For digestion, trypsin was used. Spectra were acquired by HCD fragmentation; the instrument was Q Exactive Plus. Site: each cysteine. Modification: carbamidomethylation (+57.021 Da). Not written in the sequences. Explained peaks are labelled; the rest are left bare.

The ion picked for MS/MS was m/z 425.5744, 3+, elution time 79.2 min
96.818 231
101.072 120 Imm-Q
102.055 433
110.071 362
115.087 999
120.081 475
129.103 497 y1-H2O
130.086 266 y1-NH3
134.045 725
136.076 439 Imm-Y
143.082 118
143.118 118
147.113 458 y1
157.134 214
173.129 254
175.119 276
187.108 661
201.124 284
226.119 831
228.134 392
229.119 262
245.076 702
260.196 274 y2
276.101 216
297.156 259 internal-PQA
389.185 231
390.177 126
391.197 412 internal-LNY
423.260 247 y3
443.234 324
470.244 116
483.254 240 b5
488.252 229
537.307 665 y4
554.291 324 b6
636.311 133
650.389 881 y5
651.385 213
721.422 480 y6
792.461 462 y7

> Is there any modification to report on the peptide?
No, none.

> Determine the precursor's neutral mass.
Neutral mass = 3 × (m/z − 1.00728) = 1273.701 Da.

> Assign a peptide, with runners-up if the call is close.
SGLPQAALNYIK, 99%

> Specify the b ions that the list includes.
b5 and b6.

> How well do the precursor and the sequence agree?
The theoretical m/z is 425.5750, which gives an error of -1.3 ppm.

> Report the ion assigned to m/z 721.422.
It is y6 at m/z 721.422: the last 6 residues (ALNYIK), charge 1+.

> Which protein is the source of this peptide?
Adenylosuccinate synthetase (purA, P0A7D6), residues 390 to 401.